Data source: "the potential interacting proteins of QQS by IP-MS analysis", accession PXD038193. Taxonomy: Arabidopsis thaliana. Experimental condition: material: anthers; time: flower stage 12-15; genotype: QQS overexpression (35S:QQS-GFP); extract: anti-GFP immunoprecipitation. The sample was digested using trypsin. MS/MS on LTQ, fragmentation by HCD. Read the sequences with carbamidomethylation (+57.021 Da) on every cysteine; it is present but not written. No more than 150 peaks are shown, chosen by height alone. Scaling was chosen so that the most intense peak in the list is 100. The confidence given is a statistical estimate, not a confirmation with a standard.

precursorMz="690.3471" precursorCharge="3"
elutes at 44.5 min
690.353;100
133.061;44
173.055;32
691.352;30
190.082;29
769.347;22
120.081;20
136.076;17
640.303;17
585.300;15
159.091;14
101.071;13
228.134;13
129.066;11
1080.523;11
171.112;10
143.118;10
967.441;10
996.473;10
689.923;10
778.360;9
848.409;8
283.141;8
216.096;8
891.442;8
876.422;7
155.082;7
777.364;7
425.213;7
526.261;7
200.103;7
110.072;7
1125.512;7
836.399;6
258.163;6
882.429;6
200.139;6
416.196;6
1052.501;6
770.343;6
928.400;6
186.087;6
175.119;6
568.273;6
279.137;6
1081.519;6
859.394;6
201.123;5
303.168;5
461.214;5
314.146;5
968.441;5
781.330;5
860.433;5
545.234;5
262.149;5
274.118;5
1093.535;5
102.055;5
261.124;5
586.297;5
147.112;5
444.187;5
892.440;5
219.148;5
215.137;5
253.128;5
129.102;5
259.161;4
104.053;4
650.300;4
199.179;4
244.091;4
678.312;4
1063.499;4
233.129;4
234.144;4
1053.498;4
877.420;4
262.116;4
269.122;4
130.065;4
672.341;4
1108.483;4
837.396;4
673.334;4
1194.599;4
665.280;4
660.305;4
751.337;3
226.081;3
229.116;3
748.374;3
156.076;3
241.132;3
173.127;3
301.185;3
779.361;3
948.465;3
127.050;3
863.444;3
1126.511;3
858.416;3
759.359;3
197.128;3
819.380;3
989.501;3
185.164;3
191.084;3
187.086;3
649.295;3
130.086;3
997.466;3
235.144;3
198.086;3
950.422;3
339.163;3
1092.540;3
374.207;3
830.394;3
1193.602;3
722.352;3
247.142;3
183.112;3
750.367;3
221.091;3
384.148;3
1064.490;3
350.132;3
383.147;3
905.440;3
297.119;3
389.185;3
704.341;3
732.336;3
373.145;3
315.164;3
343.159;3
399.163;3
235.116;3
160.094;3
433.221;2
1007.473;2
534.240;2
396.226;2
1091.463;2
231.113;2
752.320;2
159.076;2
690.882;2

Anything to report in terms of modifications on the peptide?
No, none to report.

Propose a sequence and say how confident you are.
GAANFTSQVIIMNHPGQIGN, probability 0.99

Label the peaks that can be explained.
| m/z | ion |
|---|---|
| 133.061 | y1 |
| 190.082 | y2 |
| 303.168 | y3 |
| 585.300 | y6 |
| 722.352 | y7 |
| 836.399 | y8 |
| 967.441 | y9 |
| 1080.523 | y10 |
| 1193.602 | y11 |
| 129.066 | b2 |
| 200.103 | b3 |
| 314.146 | b4 |
| 461.214 | b5 |
| 649.295 | b7 |
| 876.422 | b9 |
| 989.501 | b10 |
| 173.055 | y2-NH3 |
| 568.273 | y6-NH3 |
| 819.380 | y8-NH3 |
| 950.422 | y9-NH3 |
| 1063.499 | y10-NH3 |
| 297.119 | b4-NH3 |
| 444.187 | b5-NH3 |
| 545.234 | b6-NH3 |
| 858.416 | b9-H2O |
| 859.394 | b9-NH3 |
| 101.071 | a2 |
| 433.221 | a5 |
| 283.141 | int(PGQ) |
| 315.164 | int(SQV) |
| 383.147 | int(MNH) |
| 396.226 | int(PGQI) |
| 104.053 | imm. M |
| 110.072 | imm. H |
| 120.081 | imm. F |
| 191.084 | y2 M+1 |
| 837.396 | y8 M+1 |
| 877.420 | b9 M+1 |
| 968.441 | y9 M+1 |
| 1081.519 | y10 M+1 |
| 1194.599 | y11 M+1 |

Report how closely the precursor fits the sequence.
Calculated m/z 690.3459 implies an error of +1.7 ppm.

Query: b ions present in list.
b2, b3, b4, b5, b7, b9 and b10.

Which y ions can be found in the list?
y1, y2, y3, y6, y7, y8, y9, y10 and y11.